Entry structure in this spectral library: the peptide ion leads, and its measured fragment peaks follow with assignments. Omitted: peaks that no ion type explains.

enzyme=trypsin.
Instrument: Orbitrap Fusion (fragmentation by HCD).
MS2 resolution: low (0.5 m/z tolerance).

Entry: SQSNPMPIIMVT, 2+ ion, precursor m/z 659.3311
120.1	37	y1
201.2	19	y2-H2O
216.1	45	b2
219.2	57	y2
514.3	17	b5
627.3	21	b6-H2O
628.3	27	b6-NH3
645.4	52	b6
646.3	16	b6 isotope
673.4	18	y6
742.4	20	b7
838.4	18	b8-NH3
855.5	100	b8
856.5	48	b8 isotope
950.6	19	b9-H2O
951.5	33	b9-NH3
968.5	85	b9
969.5	41	b9 isotope
1099.6	27	b10
ID confidence: 0.99

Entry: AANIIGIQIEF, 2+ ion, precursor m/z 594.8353
120.0	70	imm. F
143.1	33	b2
166.1	85	y1
257.0	100	b3
342.2	67	a4
370.2	77	b4
483.4	31	b5
536.2	30	y4
540.3	39	b6
586.0	34	prec-H2O++
781.5	30	b8
ID confidence: 0.99